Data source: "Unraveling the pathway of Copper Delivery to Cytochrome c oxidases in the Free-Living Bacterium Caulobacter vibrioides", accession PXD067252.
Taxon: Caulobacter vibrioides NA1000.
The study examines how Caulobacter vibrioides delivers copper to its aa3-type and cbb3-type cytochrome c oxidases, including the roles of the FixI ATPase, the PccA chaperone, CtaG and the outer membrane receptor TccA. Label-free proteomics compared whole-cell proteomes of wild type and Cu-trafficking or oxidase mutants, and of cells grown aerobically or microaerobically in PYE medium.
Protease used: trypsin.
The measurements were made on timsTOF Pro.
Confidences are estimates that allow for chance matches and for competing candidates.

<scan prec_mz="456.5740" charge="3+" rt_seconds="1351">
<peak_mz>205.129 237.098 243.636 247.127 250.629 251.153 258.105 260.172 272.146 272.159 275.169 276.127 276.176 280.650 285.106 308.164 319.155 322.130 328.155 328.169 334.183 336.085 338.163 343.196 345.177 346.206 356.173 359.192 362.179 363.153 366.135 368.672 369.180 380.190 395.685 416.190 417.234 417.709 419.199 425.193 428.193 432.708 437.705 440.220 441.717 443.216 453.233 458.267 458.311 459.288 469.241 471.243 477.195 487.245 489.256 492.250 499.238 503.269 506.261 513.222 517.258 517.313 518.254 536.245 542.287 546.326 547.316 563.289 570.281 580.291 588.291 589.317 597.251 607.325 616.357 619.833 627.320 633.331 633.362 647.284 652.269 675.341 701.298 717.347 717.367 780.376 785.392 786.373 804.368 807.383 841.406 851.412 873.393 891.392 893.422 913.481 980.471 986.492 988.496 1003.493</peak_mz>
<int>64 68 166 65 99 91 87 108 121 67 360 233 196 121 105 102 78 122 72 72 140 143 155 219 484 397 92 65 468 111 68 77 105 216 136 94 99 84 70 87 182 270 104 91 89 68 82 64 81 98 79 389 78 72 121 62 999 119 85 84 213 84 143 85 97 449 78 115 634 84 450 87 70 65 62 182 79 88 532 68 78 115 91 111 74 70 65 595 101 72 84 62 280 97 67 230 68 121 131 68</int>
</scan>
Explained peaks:
  275.169 y3 +AGK
  346.206 y4 +A
  459.288 y5 +I
  546.326 y6 +S
  633.362 y7 +S
  988.496 y10 +HAF
  563.289 y11^2 +H
  619.833 y12^2 +L
  380.190 b3 +ELH
  517.258 b4 +H
  588.291 b5 +A
  417.234 y9-H2O^2
  362.179 b3-H2O
  499.238 b4-H2O
  570.281 b5-H2O
  717.347 b6-H2O
  804.368 b7-H2O
  891.392 b8-H2O
  489.256 a4
  272.159 internal-SIA
  343.196 internal-SIAA
  359.192 internal-SSIA
Assignment: ELHHAFSSIAAGK 99%
Modifications: none; Chemical formula: C61H94N18O18; Precursor error: +0.6 ppm; Explained intensity: 40%; Backbone bonds with an ion: 10 of 12; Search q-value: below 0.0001; Protein match: Enoyl-CoA hydratase (CCNA_01927, A0A0H3C7R8); Location: 35-47; Organism: Caulobacter vibrioides; Neutral mass: 1366.700 Da